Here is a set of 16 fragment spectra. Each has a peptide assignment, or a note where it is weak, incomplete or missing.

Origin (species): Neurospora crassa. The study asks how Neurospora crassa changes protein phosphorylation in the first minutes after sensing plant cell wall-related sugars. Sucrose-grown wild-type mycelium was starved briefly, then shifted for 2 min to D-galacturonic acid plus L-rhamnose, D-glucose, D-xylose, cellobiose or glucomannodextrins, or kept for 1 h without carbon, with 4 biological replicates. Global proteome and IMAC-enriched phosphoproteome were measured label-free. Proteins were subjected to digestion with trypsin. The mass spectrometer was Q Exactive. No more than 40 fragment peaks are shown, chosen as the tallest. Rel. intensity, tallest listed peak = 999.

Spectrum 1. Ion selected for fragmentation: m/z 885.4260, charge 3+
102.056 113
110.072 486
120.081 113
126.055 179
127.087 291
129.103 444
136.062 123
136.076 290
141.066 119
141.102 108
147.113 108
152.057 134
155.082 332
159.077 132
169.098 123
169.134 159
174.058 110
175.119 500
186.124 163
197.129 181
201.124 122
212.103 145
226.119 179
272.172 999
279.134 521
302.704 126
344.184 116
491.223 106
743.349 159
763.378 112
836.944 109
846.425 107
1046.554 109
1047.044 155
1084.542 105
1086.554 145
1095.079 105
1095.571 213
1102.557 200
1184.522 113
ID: KNPPPTPSDDGDRNGHM(+15.99)TVYSKPK
Certainty: 10%
Close rivals: LGPPPS(+79.97)SSRPSLLT(+79.97)PQSSVISNDR via the M+2 peak (confidence 10%); LGPPPSSSRPS(+79.97)LLT(+79.97)PQSSVISNDR via the M+2 peak (confidence 5%); LGPPPSS(+79.97)SRPSLLT(+79.97)PQSSVISNDR via the M+2 peak (confidence 5%)
Ion assignments, taking the likeliest candidate:
110.072: H immonium
129.103: y1-H2O
136.076: Y immonium
147.113: y1
226.119: b2-NH3

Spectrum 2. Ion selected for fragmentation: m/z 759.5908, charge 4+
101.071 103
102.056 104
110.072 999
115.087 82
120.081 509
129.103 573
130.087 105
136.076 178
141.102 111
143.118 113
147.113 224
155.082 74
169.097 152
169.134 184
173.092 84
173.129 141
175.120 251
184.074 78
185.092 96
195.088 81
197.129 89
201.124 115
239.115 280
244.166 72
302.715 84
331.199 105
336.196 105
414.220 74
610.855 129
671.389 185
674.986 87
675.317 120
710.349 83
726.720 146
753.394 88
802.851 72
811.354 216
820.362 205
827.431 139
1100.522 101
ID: HTASFNTADQHNLSDPVTGDSS(+79.97)PSRPSK via the M+2 peak
Certainty: 75%
Close rivals: HTASFNTADQHNLSDPVTGDS(+79.97)SPSRPSK via the M+2 peak (confidence 15%)
Taxon: Neurospora crassa
Ion assignments, taking the likeliest candidate:
101.071: Q immonium
110.072: H immonium
120.081: F immonium
129.103: y1-H2O
130.087: y1-NH3
147.113: y1
155.082: internal-TA-H2O
169.134: internal-PV-CO
173.092: internal-TA
173.129: internal-LS-CO
185.092: internal-PS
197.129: internal-PV
201.124: internal-LS
239.115: b2
331.199: y3
336.196: y6 2+
414.220: y8-H3PO4 2+
671.389: y6
811.354: b15-H2O 2+
820.362: b15 2+

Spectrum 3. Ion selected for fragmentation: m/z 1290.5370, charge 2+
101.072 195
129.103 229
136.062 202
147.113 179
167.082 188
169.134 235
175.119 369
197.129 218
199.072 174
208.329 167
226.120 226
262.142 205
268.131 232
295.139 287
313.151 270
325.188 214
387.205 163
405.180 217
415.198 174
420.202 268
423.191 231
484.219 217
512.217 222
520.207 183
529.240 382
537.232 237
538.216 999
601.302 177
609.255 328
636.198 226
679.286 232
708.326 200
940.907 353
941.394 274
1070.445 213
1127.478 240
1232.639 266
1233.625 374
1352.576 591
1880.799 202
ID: SFTS(+79.97)PVPGPYNPQGPMYGSDMNR via the M+1 peak
Certainty: 45%
Close rivals: S(+79.97)FTSPVPGPYNPQGPMYGSDMNR via the M+1 peak (confidence 30%); SFT(+79.97)SPVPGPYNPQGPMYGSDMNR via the M+1 peak (confidence 10%)
Taxon: Neurospora crassa
Ion assignments, taking the likeliest candidate:
101.072: Q immonium
175.119: y1
405.180: b4-H3PO4
415.198: internal-PGPY
420.202: y3
529.240: internal-PGPYN
601.302: b6-H3PO4
679.286: y6
940.907: y17 2+
1070.445: y9
1127.478: y10
1352.576: y12
1880.799: y17

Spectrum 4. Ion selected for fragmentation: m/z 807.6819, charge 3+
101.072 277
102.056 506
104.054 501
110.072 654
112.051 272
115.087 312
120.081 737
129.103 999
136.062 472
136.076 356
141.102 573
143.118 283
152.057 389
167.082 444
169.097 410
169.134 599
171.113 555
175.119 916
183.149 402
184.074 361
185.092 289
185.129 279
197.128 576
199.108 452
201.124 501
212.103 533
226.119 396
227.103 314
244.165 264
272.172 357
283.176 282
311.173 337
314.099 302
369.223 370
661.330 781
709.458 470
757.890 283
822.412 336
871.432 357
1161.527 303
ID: AAS(+79.97)VAS(+79.97)MPISAISHTDTQESTR via the M+1 peak
Certainty: 10%
Close rivals: AAS(+79.97)VASMPIS(+79.97)AISHTDTQESTR via the M+1 peak (confidence 10%); AASVAS(+79.97)MPIS(+79.97)AISHTDTQESTR via the M+1 peak (confidence 5%)
Ion assignments, taking the likeliest candidate:
101.072: Q immonium
102.056: E immonium
104.054: M immonium
110.072: H immonium
115.087: a2
175.119: y1
212.103: b3-H3PO4
311.173: b4-H3PO4
1161.527: y10

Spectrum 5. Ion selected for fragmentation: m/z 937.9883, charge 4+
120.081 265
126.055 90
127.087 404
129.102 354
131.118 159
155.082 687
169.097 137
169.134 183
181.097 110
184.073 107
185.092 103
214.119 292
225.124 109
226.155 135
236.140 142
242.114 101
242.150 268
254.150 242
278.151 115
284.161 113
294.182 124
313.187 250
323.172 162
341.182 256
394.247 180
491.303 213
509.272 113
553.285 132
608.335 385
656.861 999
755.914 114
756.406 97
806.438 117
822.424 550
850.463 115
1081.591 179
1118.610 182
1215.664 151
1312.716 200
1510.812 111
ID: GPVSPAPSIQQQSKT(+79.97)PPVVASTPTPPPAKPTAPSHGR via the M+1 peak
Certainty: 35%
Close rivals: GPVSPAPS(+79.97)IQQQSKTPPVVASTPTPPPAKPTAPSHGR via the M+1 peak (confidence 35%); GPVSPAPSIQQQS(+79.97)KTPPVVASTPTPPPAKPTAPSHGR via the M+1 peak (confidence 15%)
Taxon: Neurospora crassa
Ion assignments, taking the likeliest candidate:
127.087: a2
155.082: b2
169.097: internal-PA
185.092: internal-SP
226.155: a3
236.140: b3-H2O
242.150: internal-IQ
254.150: b3
284.161: internal-PVS
294.182: internal-PPV
313.187: a4
323.172: b4-H2O
341.182: b4
394.247: internal-PPAK
509.272: b6
553.285: y5
608.335: y12 2+
656.861: y13 2+
755.914: y15 2+
806.438: b9
822.424: y8
1081.591: y22 2+
1118.610: y11
1215.664: y12
1312.716: y13
1510.812: y15

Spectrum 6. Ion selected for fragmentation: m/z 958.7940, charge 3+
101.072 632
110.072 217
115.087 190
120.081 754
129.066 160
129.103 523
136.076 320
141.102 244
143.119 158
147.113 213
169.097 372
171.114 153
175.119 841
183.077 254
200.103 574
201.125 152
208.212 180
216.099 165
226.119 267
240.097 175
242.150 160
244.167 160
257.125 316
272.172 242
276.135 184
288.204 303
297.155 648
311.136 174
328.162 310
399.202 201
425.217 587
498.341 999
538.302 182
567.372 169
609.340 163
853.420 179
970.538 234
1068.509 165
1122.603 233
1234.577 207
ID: AQQANSSSFPAQQLAFQSQSTS(+79.97)PILR via the M+2 peak
Certainty: 80%
Close rivals: AQQANSSSFPAQQLAFQSQS(+79.97)TSPILR via the M+2 peak (confidence 5%)
Taxon: Neurospora crassa
Ion assignments, taking the likeliest candidate:
101.072: Q immonium
120.081: F immonium
141.102: internal-PA-CO
169.097: internal-PA
175.119: y1
183.077: b2-NH3
200.103: b2
216.099: internal-QS
242.150: internal-QL
257.125: internal-QQ
276.135: internal-FQ
288.204: y2
297.155: internal-PAQ
311.136: b3-NH3
328.162: b3
399.202: b4
425.217: internal-PAQQ
498.341: y4
538.302: internal-PAQQL
609.340: internal-PAQQLA
853.420: y7
970.538: y9-H3PO4
1068.509: y9

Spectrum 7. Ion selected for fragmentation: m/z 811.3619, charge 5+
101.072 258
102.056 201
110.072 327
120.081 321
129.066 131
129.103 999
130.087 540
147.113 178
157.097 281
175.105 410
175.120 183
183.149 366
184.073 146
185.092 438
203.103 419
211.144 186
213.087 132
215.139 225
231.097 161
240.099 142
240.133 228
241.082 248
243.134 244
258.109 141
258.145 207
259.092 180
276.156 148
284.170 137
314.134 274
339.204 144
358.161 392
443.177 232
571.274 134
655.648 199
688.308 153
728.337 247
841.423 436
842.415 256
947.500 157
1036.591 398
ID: TTEEQPS(+79.97)EEKPLEEKPAEEETVHEDTSSEKAAEEK via the M+2 peak
Certainty: 15%
Close rivals: TTEEQPSEEKPLEEKPAEEETVHEDTSS(+79.97)EKAAEEK via the M+2 peak (confidence 15%); TTEEQPSEEKPLEEKPAEEETVHEDTS(+79.97)SEKAAEEK via the M+2 peak (confidence 10%); TTEEQPSEEKPLEEKPAEEETVHEDT(+79.97)SSEKAAEEK via the M+2 peak (confidence 5%)
Ion assignments, taking the likeliest candidate:
101.072: Q immonium
102.056: E immonium
110.072: H immonium
129.103: y1-H2O
130.087: y1-NH3
147.113: y1
175.105: a2
185.092: b2-H2O
203.103: b2
258.145: y2-H2O
276.156: y2
314.134: b3-H2O
443.177: b4-H2O

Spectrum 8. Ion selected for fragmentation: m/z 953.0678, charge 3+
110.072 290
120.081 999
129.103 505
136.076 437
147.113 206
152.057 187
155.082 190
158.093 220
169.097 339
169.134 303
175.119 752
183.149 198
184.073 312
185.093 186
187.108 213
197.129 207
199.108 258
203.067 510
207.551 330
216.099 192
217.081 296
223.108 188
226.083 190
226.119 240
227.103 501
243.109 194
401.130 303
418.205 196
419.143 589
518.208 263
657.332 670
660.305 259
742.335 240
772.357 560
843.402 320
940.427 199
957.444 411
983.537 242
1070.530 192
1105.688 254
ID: SDTDVSYFDPEFTNALNANGS(+79.97)LNER via the M+1 peak
Certainty: 30%
Close rivals: SDTDVSY(+79.97)FDPEFTN(+0.98)ALNANGSLNER (confidence 5%)
Ion assignments, taking the likeliest candidate:
120.081: F immonium
136.076: Y immonium
158.093: y1-NH3
175.119: y1
203.067: b2
243.109: internal-ANG
401.130: b4-H2O
418.205: y3
419.143: b4
518.208: b5
657.332: y6-H3PO4

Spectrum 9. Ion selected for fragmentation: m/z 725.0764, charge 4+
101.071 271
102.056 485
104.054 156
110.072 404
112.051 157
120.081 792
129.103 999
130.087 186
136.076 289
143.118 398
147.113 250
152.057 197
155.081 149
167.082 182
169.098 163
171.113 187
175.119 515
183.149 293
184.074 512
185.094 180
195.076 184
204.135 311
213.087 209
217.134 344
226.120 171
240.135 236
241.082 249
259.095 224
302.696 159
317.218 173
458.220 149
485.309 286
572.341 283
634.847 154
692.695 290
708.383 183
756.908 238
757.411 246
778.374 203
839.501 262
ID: EKAEEQS(+79.97)EEEDPFADDKGPISPALGK via the M+1 peak
Certainty: 90%
Modifications: phosphorylation on S7
Molecular formula: C120H187N30O51P
Intensity explained: 47%
Taxon: Neurospora crassa
Ion assignments:
101.071: Q immonium
102.056: a1
120.081: F immonium
129.103: y1-H2O
130.087: y1-NH3
147.113: y1
204.135: y2
240.135: b2-H2O
317.218: y3
485.309: y5
572.341: y6
634.847: y13 2+
708.383: y14 2+
756.908: y15 2+
757.411: y15 2+ 13C
839.501: y9

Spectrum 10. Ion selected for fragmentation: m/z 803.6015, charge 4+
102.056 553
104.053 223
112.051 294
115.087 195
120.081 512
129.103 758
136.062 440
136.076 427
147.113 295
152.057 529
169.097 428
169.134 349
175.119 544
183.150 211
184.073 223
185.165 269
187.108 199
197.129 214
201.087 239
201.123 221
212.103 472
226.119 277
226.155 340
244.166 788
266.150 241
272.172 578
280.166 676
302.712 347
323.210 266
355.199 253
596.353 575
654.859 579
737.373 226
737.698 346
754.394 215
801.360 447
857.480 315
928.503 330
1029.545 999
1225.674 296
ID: VSEPPKPVETGEMEPQS(+79.97)DDDAGGFEKEPK via the M+2 peak
Certainty: 50%
Ion assignments:
102.056: E immonium
104.053: M immonium
120.081: F immonium
129.103: y1-H2O
147.113: y1
169.097: b2-H2O
187.108: b2
226.155: y2-H2O
244.166: y2
323.210: internal-PPK
355.199: y3-H2O
801.360: y15-H3PO4 2+

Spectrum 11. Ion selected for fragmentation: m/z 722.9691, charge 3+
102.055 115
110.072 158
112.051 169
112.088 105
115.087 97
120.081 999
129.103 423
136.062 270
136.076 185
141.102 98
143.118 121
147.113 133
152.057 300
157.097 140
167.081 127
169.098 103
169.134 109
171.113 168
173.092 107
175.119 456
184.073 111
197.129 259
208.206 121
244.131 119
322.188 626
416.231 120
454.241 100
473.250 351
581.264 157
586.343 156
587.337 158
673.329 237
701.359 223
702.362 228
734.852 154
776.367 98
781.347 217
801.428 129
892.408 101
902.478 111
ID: FGS(+79.97)ENGGSRDQAVAEGSDFR via the M+1 peak
Certainty: 75%
Ion assignments:
102.055: E immonium
112.088: R-NH3 immonium
120.081: F immonium
175.119: y1
322.188: y2
581.264: y5
776.367: y15 2+
781.347: y7

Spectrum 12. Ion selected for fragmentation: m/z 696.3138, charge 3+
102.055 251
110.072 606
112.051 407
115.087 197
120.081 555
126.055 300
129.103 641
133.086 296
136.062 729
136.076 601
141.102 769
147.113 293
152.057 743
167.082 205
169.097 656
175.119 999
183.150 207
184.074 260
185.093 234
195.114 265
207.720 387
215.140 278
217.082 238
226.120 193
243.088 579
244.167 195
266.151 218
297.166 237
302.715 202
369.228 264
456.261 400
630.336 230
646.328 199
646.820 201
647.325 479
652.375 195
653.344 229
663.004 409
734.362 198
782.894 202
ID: ADPSHLAPEDAYS(+79.97)PVSPPR via the M+1 peak
Certainty: 25%
Close rivals: ADPS(+79.97)HLAPEDAYSPVSPPR via the M+1 peak (confidence 5%)
Ion assignments, taking the likeliest candidate:
102.055: E immonium
110.072: H immonium
136.076: Y immonium
175.119: y1
369.228: y3
456.261: y4
652.375: y6

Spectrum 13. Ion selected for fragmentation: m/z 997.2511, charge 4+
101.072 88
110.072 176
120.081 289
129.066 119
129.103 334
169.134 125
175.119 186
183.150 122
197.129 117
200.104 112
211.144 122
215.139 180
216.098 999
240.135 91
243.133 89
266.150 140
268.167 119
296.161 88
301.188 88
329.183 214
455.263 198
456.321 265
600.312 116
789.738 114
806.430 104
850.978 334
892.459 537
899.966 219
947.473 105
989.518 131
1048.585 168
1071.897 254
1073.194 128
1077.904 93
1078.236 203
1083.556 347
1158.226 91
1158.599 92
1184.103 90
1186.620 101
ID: TNLSASVPTLASERPLT(+79.97)PGLDSRPEPVEPQFVNTQR via the M+2 peak
Certainty: 20%
Close rivals: TNLSAS(+79.97)VPTLASERPLTPGLDSRPEPVEPQFVNTQR via the M+2 peak (confidence 15%); TNLS(+79.97)ASVPTLASERPLTPGLDSRPEPVEPQFVNTQR via the M+2 peak (confidence 10%); TNLSASVPTLAS(+79.97)ERPLTPGLDSRPEPVEPQFVNTQR via the M+2 peak (confidence 10%)
Ion assignments, taking the likeliest candidate:
101.072: Q immonium
120.081: F immonium
175.119: y1
216.098: b2
268.167: internal-PGL
301.188: a3
329.183: b3
600.312: y5-NH3
892.459: y7
989.518: y8
1083.556: y19 2+

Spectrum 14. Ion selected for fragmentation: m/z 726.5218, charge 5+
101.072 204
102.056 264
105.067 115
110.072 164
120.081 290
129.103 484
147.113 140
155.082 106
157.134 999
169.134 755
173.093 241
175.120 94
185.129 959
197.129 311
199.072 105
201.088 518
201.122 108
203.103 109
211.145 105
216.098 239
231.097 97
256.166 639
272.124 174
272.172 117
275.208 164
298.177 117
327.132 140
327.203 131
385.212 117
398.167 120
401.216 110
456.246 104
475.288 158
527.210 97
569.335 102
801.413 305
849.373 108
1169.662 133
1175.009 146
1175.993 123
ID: ALALAEAESQPVTES(+79.97)EAAHDEHEDSGAPNDAEKK via the M+2 peak
Certainty: 20%
Close rivals: ALALAEAESQPVTESEAAHDEHEDS(+79.97)GAPNDAEKK via the M+2 peak (confidence 20%); ALALAEAESQPVT(+79.97)ESEAAHDEHEDSGAPNDAEKK via the M+2 peak (confidence 10%); ALALAEAES(+79.97)QPVTESEAAHDEHEDSGAPNDAEKK via the M+2 peak (confidence 10%)
Ion assignments, taking the likeliest candidate:
101.072: Q immonium
102.056: E immonium
110.072: H immonium
129.103: y1-H2O
147.113: y1
157.134: a2
169.134: internal-PV-CO
173.093: internal-AE-CO
185.129: b2
197.129: internal-PV
201.088: internal-AE
201.122: internal-VT
203.103: internal-TE-CO
216.098: internal-SQ
231.097: internal-TE
256.166: b3
272.124: internal-AEA
275.208: y2
298.177: internal-PVT
327.132: internal-PND
385.212: internal-ALAE
398.167: internal-APND
475.288: y4
527.210: internal-PNDAE
569.335: b6
801.413: y7
1175.009: b22-H2O 2+

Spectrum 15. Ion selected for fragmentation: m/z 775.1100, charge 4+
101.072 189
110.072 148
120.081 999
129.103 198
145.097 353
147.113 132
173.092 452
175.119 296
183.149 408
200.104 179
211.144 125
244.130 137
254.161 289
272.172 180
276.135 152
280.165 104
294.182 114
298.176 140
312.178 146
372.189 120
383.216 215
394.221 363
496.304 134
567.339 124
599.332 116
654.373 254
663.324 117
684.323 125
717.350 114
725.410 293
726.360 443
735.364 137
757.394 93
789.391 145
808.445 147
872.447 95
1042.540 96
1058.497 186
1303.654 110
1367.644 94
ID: TAAQFSVS(+79.97)PSTFQSPISSSSFM(+15.99)ASALAHR via the M+1 peak
Certainty: 40%
Close rivals: TAAQFSVSPSTFQS(+79.97)PISSSSFM(+15.99)ASALAHR via the M+1 peak (confidence 25%); TAAQFS(+79.97)VSPSTFQSPISSSSFM(+15.99)ASALAHR via the M+1 peak (confidence 10%); TAAQFSVSPS(+79.97)TFQSPISSSSFM(+15.99)ASALAHR via the M+1 peak (confidence 5%)
Taxon: Neurospora crassa
Ion assignments, taking the likeliest candidate:
101.072: Q immonium
110.072: H immonium
120.081: F immonium
145.097: a2
173.092: b2
175.119: y1
183.149: internal-PI-CO
200.104: internal-AQ
211.144: internal-PI
244.130: b3
276.135: internal-QF
280.165: internal-SPI-H2O
298.176: internal-SPI
312.178: y2
372.189: b4
383.216: y3
496.304: y4
567.339: y5
654.373: y6
684.323: y13 2+
725.410: y7
757.394: y15-CH4SO 2+
789.391: y15 2+
808.445: y8-CH4SO
872.447: y8
1042.540: y10-CH4SO
1367.644: y13

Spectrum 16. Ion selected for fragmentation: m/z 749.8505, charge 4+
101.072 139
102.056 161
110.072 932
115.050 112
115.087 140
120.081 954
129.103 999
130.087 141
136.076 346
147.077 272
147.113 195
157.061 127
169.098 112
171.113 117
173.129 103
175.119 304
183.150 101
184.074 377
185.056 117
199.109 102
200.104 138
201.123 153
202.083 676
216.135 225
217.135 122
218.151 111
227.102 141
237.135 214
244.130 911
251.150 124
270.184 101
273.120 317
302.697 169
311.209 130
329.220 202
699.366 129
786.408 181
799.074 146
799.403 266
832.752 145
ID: SNAQT(+79.97)PSDLRGESPSRHPTEAAVNGHAK via the M+2 peak
Certainty: 30%
Close rivals: SNAQTPSDLRGES(+79.97)PSRHPTEAAVNGHAK via the M+2 peak (confidence 25%); SNAQTPS(+79.97)DLRGESPSRHPTEAAVNGHAK via the M+2 peak (confidence 5%)
Ion assignments, taking the likeliest candidate:
101.072: Q immonium
102.056: E immonium
110.072: H immonium
129.103: y1-H2O
130.087: y1-NH3
147.113: y1
184.074: b2-H2O
185.056: b2-NH3
201.123: y2-NH3
202.083: b2
218.151: y2
273.120: b3
786.408: y15 2+